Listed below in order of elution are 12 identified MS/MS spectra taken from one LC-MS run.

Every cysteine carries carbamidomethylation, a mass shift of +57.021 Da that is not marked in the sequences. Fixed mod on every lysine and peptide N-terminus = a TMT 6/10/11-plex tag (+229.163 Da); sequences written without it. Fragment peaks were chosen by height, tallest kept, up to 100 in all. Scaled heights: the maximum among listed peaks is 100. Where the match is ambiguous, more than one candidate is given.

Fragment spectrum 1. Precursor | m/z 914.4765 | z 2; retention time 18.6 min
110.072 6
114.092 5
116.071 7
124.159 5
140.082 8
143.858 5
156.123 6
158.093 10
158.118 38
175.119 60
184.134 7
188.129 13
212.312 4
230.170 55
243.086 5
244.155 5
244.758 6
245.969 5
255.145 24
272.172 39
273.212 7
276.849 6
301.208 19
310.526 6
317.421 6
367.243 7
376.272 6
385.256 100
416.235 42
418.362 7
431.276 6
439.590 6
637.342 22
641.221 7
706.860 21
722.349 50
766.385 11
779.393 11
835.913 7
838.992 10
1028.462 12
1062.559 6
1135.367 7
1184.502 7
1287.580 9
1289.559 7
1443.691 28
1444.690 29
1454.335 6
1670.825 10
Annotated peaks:
y1 +R: 175.119
y2 +P: 272.172
y3 +I: 385.256
y5 +HD: 637.342
y6 +E: 766.385
y9++ +CKE: 706.860
b1 +A: 301.208
b2 +D: 416.235
b5 +CKE: 1062.559
b8 +EHD: 1443.691
b8++: 722.349
y1-NH3: 158.093
y2-NH3: 255.145
y3-H2O: 367.243
a1: 273.212
H immonium: 110.072
whole tag: 230.170
b8 isotope: 1444.690
Proposed peptide: ADCKEEHDIPR, very high
Elemental formula: C71[13C]8H128N20[15N]2O25S; Precursor neutral mass: 1826.938 Da

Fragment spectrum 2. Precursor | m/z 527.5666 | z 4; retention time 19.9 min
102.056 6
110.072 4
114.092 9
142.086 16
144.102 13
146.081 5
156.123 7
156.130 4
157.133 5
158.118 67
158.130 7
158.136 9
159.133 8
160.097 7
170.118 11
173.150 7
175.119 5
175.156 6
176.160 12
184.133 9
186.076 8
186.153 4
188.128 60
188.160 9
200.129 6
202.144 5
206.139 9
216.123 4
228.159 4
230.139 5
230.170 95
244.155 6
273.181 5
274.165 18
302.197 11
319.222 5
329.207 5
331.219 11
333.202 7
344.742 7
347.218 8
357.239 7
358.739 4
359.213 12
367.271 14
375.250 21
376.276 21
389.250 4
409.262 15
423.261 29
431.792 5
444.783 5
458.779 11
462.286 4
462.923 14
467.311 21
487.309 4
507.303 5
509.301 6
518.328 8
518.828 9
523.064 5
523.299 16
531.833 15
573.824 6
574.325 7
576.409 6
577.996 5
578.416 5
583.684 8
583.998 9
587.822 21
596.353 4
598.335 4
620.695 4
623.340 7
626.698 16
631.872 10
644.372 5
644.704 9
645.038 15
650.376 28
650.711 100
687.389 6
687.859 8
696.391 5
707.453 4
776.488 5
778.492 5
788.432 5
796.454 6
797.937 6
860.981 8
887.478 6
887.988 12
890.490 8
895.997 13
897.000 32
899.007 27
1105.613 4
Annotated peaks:
y1 +K: 376.276
y2++ +K: 367.271
y3++ +E: 431.792
y4++ +A: 467.311
y5++ +E: 531.833
y6++ +E: 596.353
y7++ +A: 631.872
y8++ +E: 696.391
y9+++ +K: 583.684
b1 +E: 359.213
b2++ +K: 358.739
b3++ +E: 423.261
b4++ +A: 458.779
b5++ +E: 523.299
b6++ +E: 587.822
b7++ +A: 623.340
b8++ +E: 687.859
b9+++ +K: 577.996
y8-H2O++: 687.389
a1: 331.219
prec-H2O++++: 523.064
E immonium: 102.056
whole tag: 230.170
Proposed peptide: EKEAEEAEKK, very high
Elemental formula: C81[13C]16H163N17[15N]4O29; Precursor neutral mass: 2106.237 Da

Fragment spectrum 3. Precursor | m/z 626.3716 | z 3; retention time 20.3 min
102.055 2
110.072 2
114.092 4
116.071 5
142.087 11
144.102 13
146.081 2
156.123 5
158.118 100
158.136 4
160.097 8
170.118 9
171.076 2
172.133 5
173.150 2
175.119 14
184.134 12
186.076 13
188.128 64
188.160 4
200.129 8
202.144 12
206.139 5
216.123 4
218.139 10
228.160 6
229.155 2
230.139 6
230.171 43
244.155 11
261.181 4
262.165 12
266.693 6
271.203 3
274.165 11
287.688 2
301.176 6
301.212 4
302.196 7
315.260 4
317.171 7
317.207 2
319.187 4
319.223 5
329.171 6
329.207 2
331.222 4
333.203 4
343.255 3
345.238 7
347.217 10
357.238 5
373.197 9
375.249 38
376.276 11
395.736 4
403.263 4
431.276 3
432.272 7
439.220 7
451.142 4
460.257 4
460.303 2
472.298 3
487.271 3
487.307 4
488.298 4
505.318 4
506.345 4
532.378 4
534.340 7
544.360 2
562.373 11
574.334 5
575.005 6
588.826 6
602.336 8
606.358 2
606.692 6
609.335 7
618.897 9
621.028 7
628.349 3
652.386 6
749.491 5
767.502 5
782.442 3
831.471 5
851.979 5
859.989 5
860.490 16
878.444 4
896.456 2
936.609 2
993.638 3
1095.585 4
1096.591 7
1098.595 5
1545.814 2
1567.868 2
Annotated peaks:
y1 +R: 175.119
y2 +K: 532.378
y2++: 266.693
y4++ +EE: 395.736
y5++ +E: 460.257
b1 +I: 343.255
b2 +E: 472.298
a1: 315.260
E immonium: 102.055
whole tag: 230.171
Proposed peptide: IEKEEEEKR, high
Elemental formula: C73[13C]12H144N17[15N]3O26; Precursor neutral mass: 1876.093 Da

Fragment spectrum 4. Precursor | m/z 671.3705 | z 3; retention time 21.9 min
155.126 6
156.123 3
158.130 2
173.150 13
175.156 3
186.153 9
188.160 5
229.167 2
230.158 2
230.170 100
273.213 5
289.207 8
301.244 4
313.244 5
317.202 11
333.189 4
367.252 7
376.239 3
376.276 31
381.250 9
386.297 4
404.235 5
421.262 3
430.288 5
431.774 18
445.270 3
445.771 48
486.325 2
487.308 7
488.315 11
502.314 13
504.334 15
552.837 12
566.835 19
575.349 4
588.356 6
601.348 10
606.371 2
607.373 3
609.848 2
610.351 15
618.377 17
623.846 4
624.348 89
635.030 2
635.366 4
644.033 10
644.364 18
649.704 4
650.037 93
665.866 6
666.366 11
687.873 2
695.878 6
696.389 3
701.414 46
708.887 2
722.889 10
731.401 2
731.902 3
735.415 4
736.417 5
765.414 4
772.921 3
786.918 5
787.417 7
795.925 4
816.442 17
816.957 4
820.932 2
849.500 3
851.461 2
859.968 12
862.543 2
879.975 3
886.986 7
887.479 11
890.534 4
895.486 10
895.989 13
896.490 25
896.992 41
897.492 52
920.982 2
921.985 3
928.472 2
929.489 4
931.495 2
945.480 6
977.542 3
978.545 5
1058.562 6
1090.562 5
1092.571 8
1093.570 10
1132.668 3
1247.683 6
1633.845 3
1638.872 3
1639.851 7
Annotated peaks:
y1 +K: 376.276
y2 +Q: 504.334
y3 +N: 618.377
y4 +M[+15.9949]: 765.414
b1 +S: 317.202
b2 +S: 404.235
b3++ +K: 381.250
b4 +E: 890.534
b4++: 445.771
b5++ +L: 502.314
b6 +E: 1132.668
b6++: 566.835
b7 +D: 1247.683
b7++: 624.348
y2-H2O: 486.325
y2-NH3: 487.308
y3-NH3: 601.348
y4-CH4SO: 701.414
y5-CH4SO: 816.442
y6-CH4SO: 945.480
y7-CH4SO: 1058.562
y9-H2O++: 795.925
a1: 289.207
a2: 376.239
a4: 862.543
prec-CH4SO+++: 650.037
whole tag: 230.170
Proposed peptide: SSKELEDM[+15.9949]NQK, very high
Elemental formula: C76[13C]12H149N18[15N]3O29S; Precursor neutral mass: 2011.090 Da

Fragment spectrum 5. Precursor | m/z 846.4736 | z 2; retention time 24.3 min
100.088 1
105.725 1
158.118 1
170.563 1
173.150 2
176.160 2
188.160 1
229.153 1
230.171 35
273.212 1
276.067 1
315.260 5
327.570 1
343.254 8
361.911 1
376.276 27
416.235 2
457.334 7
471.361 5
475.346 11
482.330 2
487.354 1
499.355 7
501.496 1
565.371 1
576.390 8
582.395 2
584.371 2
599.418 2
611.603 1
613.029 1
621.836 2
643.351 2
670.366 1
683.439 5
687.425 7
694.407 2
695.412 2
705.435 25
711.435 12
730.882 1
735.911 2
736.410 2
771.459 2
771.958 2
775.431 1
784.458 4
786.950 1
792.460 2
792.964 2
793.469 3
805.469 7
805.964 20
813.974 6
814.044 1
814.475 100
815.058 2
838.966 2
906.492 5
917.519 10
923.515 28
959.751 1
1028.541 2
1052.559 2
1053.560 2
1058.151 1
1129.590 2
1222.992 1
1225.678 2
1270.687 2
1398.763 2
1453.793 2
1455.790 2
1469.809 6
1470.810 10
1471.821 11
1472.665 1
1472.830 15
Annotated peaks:
y1 +K: 376.276
y2 +V: 475.346
y3 +T: 576.390
y4 +E: 705.435
y6 +PD: 917.519
b1 +I: 343.254
b2 +R: 499.355
b4 +M[+15.9949]E: 775.431
y2-H2O: 457.334
y4-H2O: 687.425
y7-H2O: 1028.541
y8-CH4SO: 1129.590
b2-NH3: 482.330
b3-CH4SO: 582.395
b4-CH4SO: 711.435
b6-CH4SO: 923.515
b7-CH4SO: 1052.559
a1: 315.260
a2: 471.361
prec-CH4SO++: 814.475
whole tag: 230.171
b7-CH4SO isotope: 1053.560
Proposed peptide: IRM[+15.9949]EPDETVK, very high
Elemental formula: C67[13C]8H128N16[15N]2O23S; Precursor neutral mass: 1690.933 Da

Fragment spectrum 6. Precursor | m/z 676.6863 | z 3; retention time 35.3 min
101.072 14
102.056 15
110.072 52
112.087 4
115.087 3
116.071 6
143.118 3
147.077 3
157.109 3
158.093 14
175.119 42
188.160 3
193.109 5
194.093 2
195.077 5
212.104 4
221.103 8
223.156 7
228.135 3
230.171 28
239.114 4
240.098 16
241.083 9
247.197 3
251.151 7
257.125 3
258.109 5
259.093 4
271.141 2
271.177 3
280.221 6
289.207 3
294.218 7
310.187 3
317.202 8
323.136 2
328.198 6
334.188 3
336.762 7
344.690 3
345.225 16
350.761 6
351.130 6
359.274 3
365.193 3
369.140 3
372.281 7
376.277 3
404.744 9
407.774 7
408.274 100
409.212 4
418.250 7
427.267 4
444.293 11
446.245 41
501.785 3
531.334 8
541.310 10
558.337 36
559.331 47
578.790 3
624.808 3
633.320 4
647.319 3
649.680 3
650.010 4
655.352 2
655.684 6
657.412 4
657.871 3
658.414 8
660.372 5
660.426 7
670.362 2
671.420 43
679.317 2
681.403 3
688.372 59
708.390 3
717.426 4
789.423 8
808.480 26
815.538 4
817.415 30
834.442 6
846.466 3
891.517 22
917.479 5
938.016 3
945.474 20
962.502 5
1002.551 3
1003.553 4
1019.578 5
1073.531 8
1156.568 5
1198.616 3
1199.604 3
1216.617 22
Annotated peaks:
y1 +R: 175.119
y3 +GL: 345.225
y4 +V: 444.293
y5 +N: 558.337
y6 +L: 671.420
y7 +H: 808.480
y7++: 404.744
b1 +S: 317.202
b2 +E: 446.245
b3 +L: 559.331
b4 +E: 688.372
b5 +E: 817.415
b6 +Q: 945.474
b7 +Q: 1073.531
b9++ +M[+15.9949]H: 679.317
y1-H2O: 157.109
y1-NH3: 158.093
y2-NH3: 271.177
y3-NH3: 328.198
y4-NH3: 427.267
y8-CH4SO: 891.517
y9-CH4SO: 1019.578
b4-H2O: 670.362
b8-CH4SO: 1156.568
a1: 289.207
a2: 418.250
a3: 531.334
a4: 660.372
a5: 789.423
a6: 917.479
prec-CH4SO+++: 655.352
internal HL-CO: 223.156
internal LN: 228.135
internal EQ-H2O: 240.098
internal EE-H2O: 241.083
internal HL: 251.151
internal QQ: 257.125
internal EQ: 258.109
internal EE: 259.093
internal NVG: 271.141
internal HLN: 365.193
Q immonium: 101.072
E immonium: 102.056
H immonium: 110.072
R-NH3 immonium: 112.087
whole tag: 230.171
prec-CH4SO+++ isotope: 655.684
Proposed peptide: SELEEQQM[+15.9949]HLNVGLR, very high
Elemental formula: C82[13C]4H143N24[15N]O29S; Precursor neutral mass: 2027.037 Da

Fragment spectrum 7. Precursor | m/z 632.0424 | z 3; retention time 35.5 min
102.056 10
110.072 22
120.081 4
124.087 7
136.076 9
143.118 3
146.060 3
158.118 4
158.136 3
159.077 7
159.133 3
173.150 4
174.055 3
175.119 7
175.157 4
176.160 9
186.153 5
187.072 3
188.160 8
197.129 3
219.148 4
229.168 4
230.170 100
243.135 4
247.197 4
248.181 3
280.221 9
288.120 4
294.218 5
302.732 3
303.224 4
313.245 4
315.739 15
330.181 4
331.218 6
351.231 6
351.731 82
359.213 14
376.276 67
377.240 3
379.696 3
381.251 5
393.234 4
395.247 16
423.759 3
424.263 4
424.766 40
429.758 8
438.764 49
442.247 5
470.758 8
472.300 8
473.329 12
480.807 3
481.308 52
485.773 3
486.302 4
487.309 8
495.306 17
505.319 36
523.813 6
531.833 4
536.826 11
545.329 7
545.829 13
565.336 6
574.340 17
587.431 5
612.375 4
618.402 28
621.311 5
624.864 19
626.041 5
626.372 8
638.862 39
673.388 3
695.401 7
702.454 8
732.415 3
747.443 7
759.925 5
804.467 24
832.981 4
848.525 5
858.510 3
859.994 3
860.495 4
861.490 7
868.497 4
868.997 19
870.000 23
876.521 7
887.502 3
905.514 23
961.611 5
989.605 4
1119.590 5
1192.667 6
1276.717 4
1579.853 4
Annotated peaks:
y1 +K: 376.276
y2 +E: 505.319
y3 +L: 618.402
y4 +E: 747.443
y5 +G: 804.467
y6 +T: 905.514
y9 +SSI: 1192.667
b1 +K: 587.431
b1++: 294.218
b2 +D: 702.454
b2++: 351.731
b3++ +S: 395.247
b4 +S: 876.521
b4++: 438.764
b5 +I: 989.605
b5++: 495.306
b6++ +T: 545.829
b7++ +G: 574.340
b8 +E: 1276.717
b8++: 638.862
b9++ +L: 695.401
b10++ +E: 759.925
y2-H2O: 487.309
y6-H2O: 887.502
b4-H2O: 858.510
b4-H2O++: 429.758
b5-H2O++: 486.302
b6-H2O++: 536.826
b7-H2O++: 565.336
a4: 848.525
a5: 961.611
prec-H2O+++: 626.041
prec-NH3+++: 626.372
internal TG: 159.077
internal GE: 187.072
internal EL: 243.135
internal TGE: 288.120
E immonium: 102.056
whole tag: 230.170
Proposed peptide: KDSSITGELEK, very high
Elemental formula: C74[13C]12H147N16[15N]3O27; Precursor neutral mass: 1893.105 Da

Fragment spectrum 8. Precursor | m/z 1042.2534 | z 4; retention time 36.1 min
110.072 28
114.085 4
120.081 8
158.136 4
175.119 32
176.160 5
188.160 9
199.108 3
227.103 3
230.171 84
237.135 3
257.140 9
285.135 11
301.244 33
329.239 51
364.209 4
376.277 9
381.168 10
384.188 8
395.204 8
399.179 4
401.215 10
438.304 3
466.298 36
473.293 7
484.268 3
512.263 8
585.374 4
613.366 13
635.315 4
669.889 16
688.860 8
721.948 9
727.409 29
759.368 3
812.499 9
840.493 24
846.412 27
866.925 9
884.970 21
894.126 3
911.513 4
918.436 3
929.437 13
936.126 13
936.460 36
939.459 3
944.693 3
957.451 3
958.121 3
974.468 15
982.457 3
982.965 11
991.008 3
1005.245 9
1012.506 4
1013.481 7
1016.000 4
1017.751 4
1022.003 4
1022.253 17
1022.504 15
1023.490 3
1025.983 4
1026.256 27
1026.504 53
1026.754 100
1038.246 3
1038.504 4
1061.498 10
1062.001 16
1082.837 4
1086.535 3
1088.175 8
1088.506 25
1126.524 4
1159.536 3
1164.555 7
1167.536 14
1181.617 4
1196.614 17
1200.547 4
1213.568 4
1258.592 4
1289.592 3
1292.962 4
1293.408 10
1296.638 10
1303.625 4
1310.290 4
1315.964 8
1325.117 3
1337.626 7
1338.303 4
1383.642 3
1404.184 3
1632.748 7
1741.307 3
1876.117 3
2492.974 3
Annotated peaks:
y1 +R: 175.119
y3 +PE: 401.215
y5 +SF: 635.315
y7 +PN: 846.412
y16++: 866.925
y19++ +SGS: 982.457
y20++ +S: 1025.983
y21++ +A: 1061.498
y25+++: 957.451
b1 +V: 329.239
b2 +H: 466.298
b3 +F: 613.366
b4 +N: 727.409
b4++: 364.209
b5 +L: 840.493
b8 +PED: 1181.617
b9 +D: 1296.638
b11++ +KD: 884.970
y3-NH3: 384.188
y9-NH3: 1086.535
a1: 301.244
a2: 438.304
a3: 585.374
a5: 812.499
prec-CH4SO++++: 1026.256
internal HFN: 399.179
internal HFNL: 512.263
internal PEDDKD: 929.437
H immonium: 110.072
F immonium: 120.081
whole tag: 230.171
prec-CH4SO++++ isotope: 1026.504
prec-CH4SO++++ 2nd isotope: 1026.754
y21++ isotope: 1062.001
Proposed peptide: VHFNLPEDDKDM[+15.9949]EASSGSGAANTSQTRPNSFPER, high
Elemental formula: C169[13C]8H275N49[15N]2O63S; Precursor neutral mass: 4164.984 Da

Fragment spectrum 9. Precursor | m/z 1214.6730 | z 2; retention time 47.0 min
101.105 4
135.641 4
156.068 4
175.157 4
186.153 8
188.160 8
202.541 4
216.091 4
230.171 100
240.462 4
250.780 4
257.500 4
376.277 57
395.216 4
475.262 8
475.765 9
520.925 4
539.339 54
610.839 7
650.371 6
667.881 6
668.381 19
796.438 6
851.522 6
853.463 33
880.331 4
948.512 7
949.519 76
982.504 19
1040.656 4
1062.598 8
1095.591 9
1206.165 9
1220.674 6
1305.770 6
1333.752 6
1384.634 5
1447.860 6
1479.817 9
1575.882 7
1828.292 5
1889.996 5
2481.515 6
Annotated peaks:
y1 +K: 376.277
y2 +Y: 539.339
y3 +E: 668.381
y4 +Q: 796.438
y5 +G: 853.463
y6 +E: 982.504
y7 +I: 1095.591
y11: 1479.817
b4: 949.519
b5 +I: 1062.598
b7 +TG: 1220.674
b7++: 610.839
b8 +L: 1333.752
b10 +IE: 1575.882
b13 +GQE: 1889.996
y3-H2O: 650.371
prec-NH3++: 1206.165
whole tag: 230.171
Proposed peptide: SKCDITGLIEGQEYK, very high
Elemental formula: C98[13C]12H181N22[15N]3O33S; Precursor neutral mass: 2427.331 Da

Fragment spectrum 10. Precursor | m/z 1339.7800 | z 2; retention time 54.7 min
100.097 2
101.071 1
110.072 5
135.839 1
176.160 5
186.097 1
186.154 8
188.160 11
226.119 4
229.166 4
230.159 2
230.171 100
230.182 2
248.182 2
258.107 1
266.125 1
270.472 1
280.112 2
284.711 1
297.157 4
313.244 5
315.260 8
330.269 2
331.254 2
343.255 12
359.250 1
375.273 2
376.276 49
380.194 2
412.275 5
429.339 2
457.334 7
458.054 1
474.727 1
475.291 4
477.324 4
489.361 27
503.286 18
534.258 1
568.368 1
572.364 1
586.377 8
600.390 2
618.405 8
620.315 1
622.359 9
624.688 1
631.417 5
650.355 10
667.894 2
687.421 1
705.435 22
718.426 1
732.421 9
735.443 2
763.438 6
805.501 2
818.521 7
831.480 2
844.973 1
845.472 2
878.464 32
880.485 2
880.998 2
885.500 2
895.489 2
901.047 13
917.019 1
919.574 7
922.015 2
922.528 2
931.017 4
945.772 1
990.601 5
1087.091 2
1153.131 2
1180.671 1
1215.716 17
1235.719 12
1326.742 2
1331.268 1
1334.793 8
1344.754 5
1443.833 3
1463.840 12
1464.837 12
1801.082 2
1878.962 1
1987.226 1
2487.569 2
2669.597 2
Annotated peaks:
y1 +K: 376.276
y2 +I: 489.361
y3 +E: 618.405
y4 +S: 705.435
y5 +I: 818.521
y6 +T: 919.574
y7 +A: 990.601
y9 +PQ: 1215.716
y10 +E: 1344.754
y11 +V: 1443.833
y12 +K: 1801.082
y12++: 901.047
b1 +L: 343.255
b2 +C: 503.286
b3 +F: 650.355
b4 +L: 763.438
b5 +D: 878.464
b6 +K: 1235.719
b7 +V: 1334.793
b8 +E: 1463.840
b8++: 732.421
b10++ +PQ: 844.973
b11++ +A: 880.485
b12++ +T: 931.017
y1-NH3: 359.250
y3-H2O: 600.390
y4-H2O: 687.421
y10-H2O: 1326.742
b12-H2O++: 922.015
b15-NH3++: 1087.091
a1: 315.260
a2: 475.291
a3: 622.359
a4: 735.443
prec-NH3++: 1331.268
internal PQ: 226.119
internal PQA: 297.157
internal KV-CO: 429.339
internal KV: 457.334
internal DKV: 572.364
internal LDK: 586.377
Q immonium: 101.071
whole tag: 230.171
b10++ isotope: 845.472
b8 isotope: 1464.837
Proposed peptide: LCFLDKVEPQATISEIK, very high
Elemental formula: C113[13C]12H207N24[15N]3O34S; Precursor neutral mass: 2677.545 Da

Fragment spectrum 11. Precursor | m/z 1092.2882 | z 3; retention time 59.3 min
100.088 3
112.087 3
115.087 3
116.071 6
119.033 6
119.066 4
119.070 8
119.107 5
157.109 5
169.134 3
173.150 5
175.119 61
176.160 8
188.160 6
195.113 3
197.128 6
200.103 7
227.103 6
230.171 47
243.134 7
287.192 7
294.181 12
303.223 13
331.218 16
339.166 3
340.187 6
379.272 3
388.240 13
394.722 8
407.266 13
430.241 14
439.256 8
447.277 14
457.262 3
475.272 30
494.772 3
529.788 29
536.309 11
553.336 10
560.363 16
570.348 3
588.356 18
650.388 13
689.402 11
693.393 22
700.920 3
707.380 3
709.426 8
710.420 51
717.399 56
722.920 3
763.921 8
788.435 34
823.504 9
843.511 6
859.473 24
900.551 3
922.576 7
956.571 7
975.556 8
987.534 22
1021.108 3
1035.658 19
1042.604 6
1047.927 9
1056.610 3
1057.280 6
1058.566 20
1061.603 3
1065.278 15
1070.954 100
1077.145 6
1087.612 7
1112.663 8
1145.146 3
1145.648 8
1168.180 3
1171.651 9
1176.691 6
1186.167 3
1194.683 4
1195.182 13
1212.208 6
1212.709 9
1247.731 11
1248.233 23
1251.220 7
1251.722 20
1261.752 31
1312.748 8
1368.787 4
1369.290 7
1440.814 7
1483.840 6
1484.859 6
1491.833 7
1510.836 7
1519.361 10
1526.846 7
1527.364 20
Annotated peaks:
y1 +R: 175.119
y6: 710.420
y7 +I: 823.504
y8 +V: 922.576
y9 +L: 1035.658
y11 +PE: 1261.752
y12++ +R: 709.426
b1 +T: 331.218
b2 +G: 388.240
b3 +S: 475.272
b4 +L: 588.356
b5 +E: 717.399
b6 +A: 788.435
b7 +A: 859.473
b8 +Q: 987.534
b9 +A: 1058.566
b10 +L: 1171.651
b13 +QNL: 1526.846
y1-H2O: 157.109
y6-NH3: 693.393
y12-NH3++: 700.920
b3-H2O: 457.262
b4-H2O: 570.348
a1: 303.223
a3: 447.277
a4: 560.363
a5: 689.402
prec-CH4SO+++: 1070.954
internal PV-CO: 169.134
internal PP: 195.113
internal PV: 197.128
internal AQ: 200.103
internal PE: 227.103
internal LE: 243.134
internal PPV: 294.181
internal PEL: 340.187
internal VIPP: 407.266
internal PELV: 439.256
internal PPVLE: 536.309
R-NH3 immonium: 112.087
whole tag: 230.171
Proposed peptide: TGSLEAAQALQNLALM[+15.9949]RPELVIPPVLER, very high
Elemental formula: C142[13C]4H249N38[15N]O43S; Precursor neutral mass: 3273.843 Da

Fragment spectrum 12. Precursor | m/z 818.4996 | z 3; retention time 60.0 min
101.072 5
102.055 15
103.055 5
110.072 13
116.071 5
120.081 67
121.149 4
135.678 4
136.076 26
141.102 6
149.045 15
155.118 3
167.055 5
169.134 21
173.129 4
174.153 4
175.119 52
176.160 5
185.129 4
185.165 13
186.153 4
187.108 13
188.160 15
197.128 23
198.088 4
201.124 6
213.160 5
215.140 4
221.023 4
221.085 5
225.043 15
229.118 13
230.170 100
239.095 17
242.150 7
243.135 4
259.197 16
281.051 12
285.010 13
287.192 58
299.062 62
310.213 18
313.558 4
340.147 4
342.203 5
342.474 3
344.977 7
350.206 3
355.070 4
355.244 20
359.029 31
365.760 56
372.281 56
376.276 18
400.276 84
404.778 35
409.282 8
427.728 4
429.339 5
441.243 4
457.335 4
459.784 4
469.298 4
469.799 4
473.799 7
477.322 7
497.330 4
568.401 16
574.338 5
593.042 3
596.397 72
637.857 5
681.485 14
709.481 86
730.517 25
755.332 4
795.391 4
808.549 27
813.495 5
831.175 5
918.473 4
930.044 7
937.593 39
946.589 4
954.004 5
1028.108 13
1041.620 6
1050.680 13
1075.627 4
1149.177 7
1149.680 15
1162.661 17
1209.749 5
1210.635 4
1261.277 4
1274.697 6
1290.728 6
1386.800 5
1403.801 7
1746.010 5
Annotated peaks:
y1 +R: 175.119
y4 +KVV: 730.517
y4++: 365.760
y6 +TD: 946.589
y6++: 473.799
y7 +E: 1075.627
y8 +S: 1162.661
y9 +Q: 1290.728
y10 +L: 1403.801
b1 +G: 287.192
b2 +L: 400.276
b3 +P: 497.330
b4 +V: 596.397
b5 +L: 709.481
b6 +V: 808.549
b7 +E: 937.593
b8 +L: 1050.680
y3-H2O: 355.244
a1: 259.197
a2: 372.281
a4: 568.401
a5: 681.485
internal PV-CO: 169.134
internal VL-CO: 185.165
internal PV: 197.128
internal VE-CO: 201.124
internal VL: 213.160
internal EL-CO: 215.140
internal VE: 229.118
internal LQ: 242.150
internal EL: 243.135
internal LPV: 310.213
internal LVE: 342.203
internal PVLV: 409.282
internal KV-CO: 429.339
internal KV: 457.335
internal TDK: 574.338
Q immonium: 101.072
E immonium: 102.055
whole tag: 230.170
Proposed peptide: GLPVLVELLQSETDKVVR, very high
Elemental formula: C105[13C]8H195N25[15N]2O32; Precursor neutral mass: 2452.477 Da

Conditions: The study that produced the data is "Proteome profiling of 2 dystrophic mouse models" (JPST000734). The sample was taken from Mus musculus. Experimental condition: strain: C57BL/6 background; material: tibialis anterior muscle; health: mixed: healthy and Duchenne muscular dystrophy models; time: 16 weeks of age; multiplexed genotypes: wild type, mdx, mdx52 (3 mice each); fraction: IEF fraction 65. Proteins were subjected to digestion with trypsin. Note that the data were acquired on Q Exactive with HCD fragmentation.